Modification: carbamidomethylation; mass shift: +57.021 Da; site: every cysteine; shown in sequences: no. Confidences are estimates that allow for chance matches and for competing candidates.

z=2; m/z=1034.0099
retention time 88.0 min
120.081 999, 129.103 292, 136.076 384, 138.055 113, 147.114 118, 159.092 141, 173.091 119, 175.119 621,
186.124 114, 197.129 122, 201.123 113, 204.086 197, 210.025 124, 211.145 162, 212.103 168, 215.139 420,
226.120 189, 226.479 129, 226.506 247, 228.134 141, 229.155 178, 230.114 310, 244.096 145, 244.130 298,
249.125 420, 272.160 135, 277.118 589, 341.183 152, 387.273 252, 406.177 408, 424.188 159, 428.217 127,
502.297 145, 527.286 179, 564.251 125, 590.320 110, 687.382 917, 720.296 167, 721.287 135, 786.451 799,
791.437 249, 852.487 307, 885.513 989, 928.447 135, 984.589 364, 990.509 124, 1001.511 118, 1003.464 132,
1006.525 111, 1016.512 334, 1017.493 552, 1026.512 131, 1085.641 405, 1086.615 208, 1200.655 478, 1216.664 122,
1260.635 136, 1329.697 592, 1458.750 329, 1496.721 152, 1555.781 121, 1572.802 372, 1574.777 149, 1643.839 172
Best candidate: EFFANEEDTVVVGQDLVR (confident, 99%)
Modified residues: none
Formula: C91H139N23O32
Calculated monoisotopic mass: 2065.9956 Da
Precursor mass error: +4.6 ppm
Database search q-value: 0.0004
Residues whose order the peaks leave open: E1-F2, G13-Q14, L16-V17
Explained peaks:
m/z 120.081: imm. F
m/z 175.119: y1
m/z 201.123: internal TV
m/z 244.096: internal NE
m/z 249.125: a2
m/z 277.118: b2
m/z 387.273: y3
m/z 406.177: b3-H2O
m/z 424.188: b3
m/z 502.297: y4
m/z 687.382: y6
m/z 720.296: b6-H2O
m/z 721.287: b6-NH3
m/z 786.451: y7
m/z 885.513: y8
m/z 984.589: y9
m/z 1085.641: y10
m/z 1200.655: y11
m/z 1329.697: y12
m/z 1458.750: y13
m/z 1555.781: y14-NH3
m/z 1572.802: y14
m/z 1643.839: y15

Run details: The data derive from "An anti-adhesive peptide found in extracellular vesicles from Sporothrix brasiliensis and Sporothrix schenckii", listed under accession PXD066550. The sample under study is from Sporothrix sp. Protein digestion was performed with trypsin. Instrument = Orbitrap Exploris 480; fragmentation = HCD.